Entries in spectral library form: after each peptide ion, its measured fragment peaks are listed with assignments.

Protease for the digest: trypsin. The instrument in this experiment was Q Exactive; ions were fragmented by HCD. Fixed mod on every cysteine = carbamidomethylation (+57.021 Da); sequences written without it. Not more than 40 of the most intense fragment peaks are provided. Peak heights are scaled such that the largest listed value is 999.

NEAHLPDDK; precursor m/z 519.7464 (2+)
455.267  999
244.166  378
129.103  272 = y1-H2O
147.113  267 = y1
245.096  168
253.094  156
299.062  146
502.274  142
262.140  142 = y2
454.268  133
421.184  123
275.172  119
130.087  112 = y1-NH3
474.219  111 = y4
501.269  110
110.072  109 = imm(H)
175.120  99
179.049  99
258.146  92
307.107  89
173.129  83
258.109  82
373.154  77
244.094  75 = b2
422.209  74
204.134  74
267.109  70
452.188  63 = b4
517.277  62
201.124  61
102.055  59 = imm(E)
236.070  58
213.161  56
185.165  54
260.198  54
646.316  52
216.098  49 = a2
565.275  48 = b5
309.157  46
226.155  46
Estimated probability: 0.99

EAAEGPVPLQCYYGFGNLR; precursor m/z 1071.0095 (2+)
1487.715  999 = y12
1489.694  298
832.867  285
744.360  278 = y12++
1664.714  155
1277.584  144 = y10
663.358  136 = y6
1149.519  133 = y9
201.087  120 = b2
136.076  111 = imm(Y)
169.134  104
654.311  100 = b7
1741.855  95
346.178  95
826.418  90 = y7
1150.504  90
258.109  89 = int(AEG)
459.269  86 = y4
1683.845  82 = y14
1740.836  78 = y15
748.818  77
832.367  77
155.082  72 = int(GP)
364.187  68
175.119  67 = y1
989.480  66 = y8
1663.699  65
272.125  58 = b3
226.155  58
339.202  58 = int(PLQ)
1684.824  57
1359.548  53
337.189  53
254.114  50 = b3-H2O
440.179  50 = b5-H2O
636.297  50 = b7-H2O
355.199  49
889.413  49
110.071  48
365.183  44
Estimated probability: 0.99

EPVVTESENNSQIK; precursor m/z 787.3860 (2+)
1149.540  999 = y10
280.166  579
379.234  569
919.450  415 = y8
1048.493  394 = y9
920.441  387
1249.603  309 = y11 M+1
1248.604  298 = y11
171.150  294 = int(VV-CO)
407.230  265 = b4-H2O
475.287  264 = y4
508.277  253 = b5-H2O
490.267  200
209.092  185 = b2-H2O
326.172  184 = b3
308.161  157 = b3-H2O
147.113  152 = y1
199.108  145 = a2
832.415  139 = y7
425.240  130 = b4
703.373  128 = y6
201.123  128 = int(VT)
704.365  126
1348.676  109 = y12 M+1
1031.473  107 = y9-NH3
197.130  106 = int(PV)
1132.515  102 = y10-NH3
227.103  99 = b2
260.197  90 = y2
1347.672  88 = y12
1030.479  84 = y9-H2O
282.182  82 = int(VVT-H2O)
300.193  80 = int(VVT)
619.307  75
590.318  71
181.097  70
231.098  70 = int(TE)
199.143  67 = int(VV)
388.256  66 = y3
589.332  62 = y5
Estimated probability: 0.99

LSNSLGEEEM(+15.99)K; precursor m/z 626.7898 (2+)
738.298  999 = y6
232.112  830
331.125  802
993.395  574
201.124  482 = b2
674.300  445 = y6-CH4SO
173.129  385 = a2
216.098  373
1011.439  318
851.382  312 = y7
938.417  295 = y8
1139.495  277 = y10
260.106  255
1052.457  240 = y9
517.274  239
129.103  226 = y1-H2O
202.083  210
175.119  210
384.190  207 = b4-H2O
215.139  202
294.149  194 = y2
787.392  194
848.371  188
1075.492  184 = y10-CH4SO
862.355  182
147.114  171 = y1
874.409  171
402.198  164 = b4
136.076  159
417.217  157
244.166  156
632.307  154
243.133  137
297.157  134 = b3-H2O
552.233  132 = y4
988.456  131 = y9-CH4SO
229.119  129
271.105  126
315.168  122 = b3
105.066  120
Estimated probability: 0.99